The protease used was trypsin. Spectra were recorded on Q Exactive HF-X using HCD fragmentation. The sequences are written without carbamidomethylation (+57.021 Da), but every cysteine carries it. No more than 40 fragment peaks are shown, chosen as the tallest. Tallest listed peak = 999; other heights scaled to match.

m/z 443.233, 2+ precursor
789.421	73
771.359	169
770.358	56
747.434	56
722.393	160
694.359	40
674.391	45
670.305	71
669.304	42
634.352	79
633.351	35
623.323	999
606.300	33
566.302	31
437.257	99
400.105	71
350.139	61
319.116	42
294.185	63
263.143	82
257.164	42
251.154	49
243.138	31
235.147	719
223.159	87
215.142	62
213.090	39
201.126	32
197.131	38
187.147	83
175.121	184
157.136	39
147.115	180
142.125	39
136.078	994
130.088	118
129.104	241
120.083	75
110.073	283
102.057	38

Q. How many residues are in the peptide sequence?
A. Residue count: 7.

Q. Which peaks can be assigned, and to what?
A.
| m/z | ion |
|---|---|
| 175.121 | y1 +R |
| 437.257 | y3 +YV |
| 566.302 | y4 +E |
| 623.323 | y5 +G |
| 722.393 | y6 +V |
| 263.143 | b2 +YV |
| 257.164 | y2-NH3 |
| 606.300 | y5-NH3 |
| 235.147 | a2 |
| 350.139 | int(GEY) |
| 102.057 | immonium E |
| 136.078 | immonium Y |

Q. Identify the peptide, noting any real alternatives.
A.
#1 YVGEYVR (confidence 99%)

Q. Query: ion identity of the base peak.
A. The signal at m/z 623.323 is annotated y5: the last 5 residues (GEYVR), charge 1+.